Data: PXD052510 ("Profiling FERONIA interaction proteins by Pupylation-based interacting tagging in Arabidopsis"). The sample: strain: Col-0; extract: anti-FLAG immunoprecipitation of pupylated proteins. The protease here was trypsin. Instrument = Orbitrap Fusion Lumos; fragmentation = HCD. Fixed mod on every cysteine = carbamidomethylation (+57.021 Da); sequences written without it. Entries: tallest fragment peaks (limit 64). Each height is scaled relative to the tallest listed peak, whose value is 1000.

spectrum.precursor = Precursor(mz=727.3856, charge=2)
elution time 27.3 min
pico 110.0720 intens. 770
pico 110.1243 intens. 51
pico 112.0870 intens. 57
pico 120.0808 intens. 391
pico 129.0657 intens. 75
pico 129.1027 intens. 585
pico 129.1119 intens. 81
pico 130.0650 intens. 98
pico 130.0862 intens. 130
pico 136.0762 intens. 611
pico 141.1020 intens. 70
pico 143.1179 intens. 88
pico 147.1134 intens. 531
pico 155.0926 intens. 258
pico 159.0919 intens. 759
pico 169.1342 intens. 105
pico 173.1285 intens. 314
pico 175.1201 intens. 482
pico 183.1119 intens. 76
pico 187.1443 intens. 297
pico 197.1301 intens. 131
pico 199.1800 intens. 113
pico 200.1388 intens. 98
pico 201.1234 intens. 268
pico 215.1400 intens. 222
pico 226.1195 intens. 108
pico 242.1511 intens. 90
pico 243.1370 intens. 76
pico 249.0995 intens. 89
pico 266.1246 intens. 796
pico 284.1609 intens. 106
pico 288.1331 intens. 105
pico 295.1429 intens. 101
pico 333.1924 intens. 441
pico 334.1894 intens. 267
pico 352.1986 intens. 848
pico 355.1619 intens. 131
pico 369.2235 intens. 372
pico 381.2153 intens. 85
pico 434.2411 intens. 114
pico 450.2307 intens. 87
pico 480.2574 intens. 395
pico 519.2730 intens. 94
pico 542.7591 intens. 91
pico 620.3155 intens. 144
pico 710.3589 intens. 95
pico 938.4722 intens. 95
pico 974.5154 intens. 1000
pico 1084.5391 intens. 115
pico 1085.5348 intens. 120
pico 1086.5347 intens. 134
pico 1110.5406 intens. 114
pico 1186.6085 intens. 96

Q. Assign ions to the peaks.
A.
147.11 → y1
333.19 → y2
519.27 → y3
620.32 → y4
974.52 → y8
215.14 → b2
352.20 → b3
480.26 → b4
129.10 → y1-H2O
130.09 → y1-NH3
1085.53 → y9-NH3
197.13 → b2-H2O
334.19 → b3-H2O
187.14 → a2
226.12 → internal QP
266.12 → internal HQ
284.16 → internal PSV
288.13 → internal TW
110.07 → imm H
159.09 → imm W
1086.53 → y9-NH3 13C

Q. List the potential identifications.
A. TLHQPSVATWWK (confidence 0.99)

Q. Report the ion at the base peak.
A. Identity of m/z 974.5154: y8 - the last 8 residues (PSVATWWK), charge 1+.

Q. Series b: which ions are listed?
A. b2, b3 and b4.

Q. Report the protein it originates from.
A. Protein EXORDIUM (EXO, Q9ZPE7), residues 81 to 92 (not unique: other genes encoding it, 2).